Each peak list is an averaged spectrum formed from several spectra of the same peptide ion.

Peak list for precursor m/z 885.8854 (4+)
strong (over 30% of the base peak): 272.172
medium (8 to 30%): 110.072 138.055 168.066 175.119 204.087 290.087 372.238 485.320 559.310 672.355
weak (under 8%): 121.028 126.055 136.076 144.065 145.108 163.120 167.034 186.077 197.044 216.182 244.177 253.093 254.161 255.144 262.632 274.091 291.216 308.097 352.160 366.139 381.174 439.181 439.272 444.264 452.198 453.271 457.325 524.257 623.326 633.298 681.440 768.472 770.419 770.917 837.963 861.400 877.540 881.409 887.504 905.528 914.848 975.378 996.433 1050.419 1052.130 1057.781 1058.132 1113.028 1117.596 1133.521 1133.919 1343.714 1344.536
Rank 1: [iTRAQ4plex]-VQIPVSHPDPEPVS[Phospho]DNEDDSYDEEVHDPR, probability 75% / [iTRAQ4plex]-VQIPVSHPDPEPVSDNEDDS[Phospho]YDEEVHDPR, probability 15%
From protein: Tight junction protein 1 (Tjp1, P39447)
Protein positions: 112-140
Protein's organism: Mus musculus
Peaks accounted for (first sequence):
175.12 y1 +R
272.17 y2 +P
524.26 y4 +HD
262.63 y4^2
623.33 y5 +V
881.41 y7 +EE
996.43 y8 +D
244.18 b1 +[iTRAQ4plex]-V
372.24 b2 +Q
485.32 b3 +I
681.44 b5 +PV
768.47 b6 +S
905.53 b7 +H
453.27 b7^2
559.31 b9^2 +PD
1343.71 b11 +PE
672.36 b11^2
770.42 b13^2 +PV
254.16 y2-H2O
255.14 y2-NH3
1344.54 y11-NH3
1050.42 y18-H3PO4^2
444.26 b7-H2O^2
216.18 a1
457.33 a3
877.54 a7
861.40 p-H3PO4^4
253.09 int HD
352.16 int VHD
439.18 int PDPE
633.30 int PVSHPD
110.07 Imm-H
136.08 Imm-Y
145.11 intact tag
770.92 b13^2 13C

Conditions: This one is from Mus musculus. For these spectra the fragmentation method was HCD.